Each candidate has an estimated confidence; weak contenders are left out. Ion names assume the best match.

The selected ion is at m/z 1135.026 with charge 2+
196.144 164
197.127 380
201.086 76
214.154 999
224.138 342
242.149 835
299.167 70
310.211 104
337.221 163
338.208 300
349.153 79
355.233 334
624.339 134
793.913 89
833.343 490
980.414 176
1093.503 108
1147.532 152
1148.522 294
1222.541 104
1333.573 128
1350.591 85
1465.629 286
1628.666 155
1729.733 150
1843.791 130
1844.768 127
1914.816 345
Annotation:
y7	833.343
y8 +F	980.414
y9 +L	1093.503
y10 +E	1222.541
y11 +Q	1350.591
y12 +D	1465.629
y13 +Y	1628.666
y14 +T	1729.733
y15 +N	1843.791
y16 +A	1914.816
b2 +QI	242.149
b3 +I	355.233
y2-18	201.086
y11-17	1333.573
b2-18	224.138
b3-18	337.221
b3-17	338.208
b6-17	624.339
a2	214.154
Candidates, best first: {"QIIANTYDQELFHQGEYEA": 0.99}
Modifications: none
Formula: C101H145N25O35
Theoretical neutral mass: 2268.0335 Da
Bond coverage: 11 of 18
Protein: RNA recognition motif-containing protein (TGGT1_202770, A0A125YTZ9)
Residues: 514-532
Organism: Toxoplasma gondii

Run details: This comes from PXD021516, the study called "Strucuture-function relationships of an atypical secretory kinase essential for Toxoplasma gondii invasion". Biological source: Toxoplasma gondii GT1. Toxoplasma gondii tachyzoites with the rhoptry kinase RON13 knocked down were compared with parental parasites. RON4 was immunoprecipitated and analysed by mass spectrometry to study the RON complex. The study aims to show how RON13 affects phosphorylation and invasion. RON4 immunoprecipitate run into SDS-PAGE gel, in-gel trypsin digestion, nanoLC (Easy nLC 1000, C18) on Q Exactive Plus Orbitrap. The digesting enzyme was trypsin. Instrument = Q Exactive Plus.